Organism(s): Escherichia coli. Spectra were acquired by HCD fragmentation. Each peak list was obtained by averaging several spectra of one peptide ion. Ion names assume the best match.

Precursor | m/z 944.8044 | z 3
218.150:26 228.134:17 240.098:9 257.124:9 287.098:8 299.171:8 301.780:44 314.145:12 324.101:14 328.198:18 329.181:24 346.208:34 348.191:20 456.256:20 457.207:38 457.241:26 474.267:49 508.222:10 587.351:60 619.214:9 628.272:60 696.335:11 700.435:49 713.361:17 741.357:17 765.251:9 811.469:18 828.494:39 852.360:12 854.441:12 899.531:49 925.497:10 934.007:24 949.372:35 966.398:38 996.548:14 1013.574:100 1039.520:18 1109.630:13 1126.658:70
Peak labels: 218.15 is y2 +AK | 346.21 is y3 +Q | 474.27 is y4 +Q | 587.35 is y5 +L | 700.44 is y6 +L | 828.49 is y7 +Q | 899.53 is y8 +A | 1013.57 is y9 +N | 1126.66 is y10 +L | 934.01 is y17 2+ | 348.19 is b3 +ALY | 508.22 is b4 +C[+57.0215] | 852.36 is b7 +TEN | 966.40 is b8 +N | 328.20 is y3-H2O | 329.18 is y3-NH3 | 456.26 is y4-H2O | 457.24 is y4-NH3 | 811.47 is y7-NH3 | 996.55 is y9-NH3 | 1109.63 is y10-NH3 | 925.50 is y17-NH3 2+ | 949.37 is b8-NH3 | 228.13 is int. LN | 257.12 is int. QQ | 287.10 is int. DNG | 299.17 is int. LNA | 314.15 is int. NAQ | 324.10 is int. YC[+57.0215] | 457.21 is int. PPFD | 628.27 is int. PPFDNG
Putative peptide: ALYC[+57.0215]TENNPPFDNGLLNAQLLQQAK 99%
PTMs: carbamidomethylation on C4; Formula: C124H194N34O40S; Explained intensity: 86%; Cleavages seen: 13 of 24; Species: Escherichia coli; Residues the ladder does not order: A1-Y3, T5-N7, P9-L15, A24-K25